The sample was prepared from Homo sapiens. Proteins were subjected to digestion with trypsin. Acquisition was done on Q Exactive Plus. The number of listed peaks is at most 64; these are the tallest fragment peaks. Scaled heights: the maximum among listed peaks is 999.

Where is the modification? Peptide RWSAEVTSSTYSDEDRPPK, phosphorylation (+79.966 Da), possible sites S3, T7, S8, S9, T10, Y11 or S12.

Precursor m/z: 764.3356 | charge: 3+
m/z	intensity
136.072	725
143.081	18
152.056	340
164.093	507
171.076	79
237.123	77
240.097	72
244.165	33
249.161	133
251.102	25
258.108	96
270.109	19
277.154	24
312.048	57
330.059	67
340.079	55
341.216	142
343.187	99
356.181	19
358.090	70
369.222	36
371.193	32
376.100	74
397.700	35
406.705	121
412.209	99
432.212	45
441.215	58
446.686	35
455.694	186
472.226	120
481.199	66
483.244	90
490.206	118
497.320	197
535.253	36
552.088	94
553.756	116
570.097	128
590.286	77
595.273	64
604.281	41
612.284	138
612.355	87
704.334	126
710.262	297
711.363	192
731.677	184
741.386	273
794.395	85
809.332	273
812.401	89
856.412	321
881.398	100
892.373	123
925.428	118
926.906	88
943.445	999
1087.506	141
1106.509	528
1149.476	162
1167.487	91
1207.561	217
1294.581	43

The evidence from b5 at 710.262 and b6 at 809.332 fits S3 and not T7. A fit to b7++ at 455.694, b5 at 710.262 and b6 at 809.332 is obtained with S3 and not with S8. A modification at S3 accounts for b7++ at 455.694, b5 at 710.262 and b6 at 809.332, whereas one at S9 does not. The modification is located at S3, i.e. RWS[Phospho]AEVTSSTYSDEDRPPK.

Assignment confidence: almost certain
Fragment annotation:
ion	m/z
y2	244.17
y4++	249.16
internal YS	251.10
y3	341.22
b2	343.19
b6-H3PO4++	356.18
y6++	371.19
b7-H3PO4++	406.71
b3-H3PO4	412.21
b7-H2O++	446.69
b7++	455.69
y8++	472.23
b4-H3PO4	483.24
b8-H2O++	490.21
y4	497.32
y9++	553.76
y10-H2O++	595.27
y10++	604.28
b5-H3PO4	612.28
b5	710.26
b6-H3PO4	711.36
precursor-H3PO4+++	731.68
y6	741.39
b6	809.33
b7-H3PO4	812.40
y7	856.41
b7-H2O	892.37
y8-H2O	925.43
b16-H3PO4++	926.91
y8	943.45
b10-H3PO4	1087.51
y9	1106.51
b10-H2O	1167.49
y10	1207.56
y11	1294.58